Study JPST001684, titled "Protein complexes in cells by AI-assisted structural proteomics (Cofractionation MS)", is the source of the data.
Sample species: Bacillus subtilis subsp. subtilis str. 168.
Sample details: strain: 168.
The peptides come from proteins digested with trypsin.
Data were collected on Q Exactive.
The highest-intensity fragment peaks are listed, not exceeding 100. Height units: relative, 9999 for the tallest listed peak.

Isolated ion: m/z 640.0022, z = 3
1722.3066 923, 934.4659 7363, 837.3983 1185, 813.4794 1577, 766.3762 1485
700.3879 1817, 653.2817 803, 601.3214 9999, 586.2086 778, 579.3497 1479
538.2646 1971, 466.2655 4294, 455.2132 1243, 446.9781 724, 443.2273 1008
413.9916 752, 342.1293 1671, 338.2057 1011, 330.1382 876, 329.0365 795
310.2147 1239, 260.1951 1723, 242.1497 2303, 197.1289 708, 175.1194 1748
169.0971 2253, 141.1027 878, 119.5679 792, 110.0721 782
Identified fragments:
175.12 → y1
330.14 → b3
443.23 → b4
538.26 → y4
653.28 → y5
766.38 → y6
934.47 → y8
Proposed peptide: SQNIVTDLLPALDSFER
Estimated confidence: 99%
Modified residues: none | Formula: C84H136N22O29 | Matched intensity: 28% | Bonds covered: 7 of 16 | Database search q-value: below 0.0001 | Protein's organism: Bacillus subtilis | Neutral mass: 1916.985 Da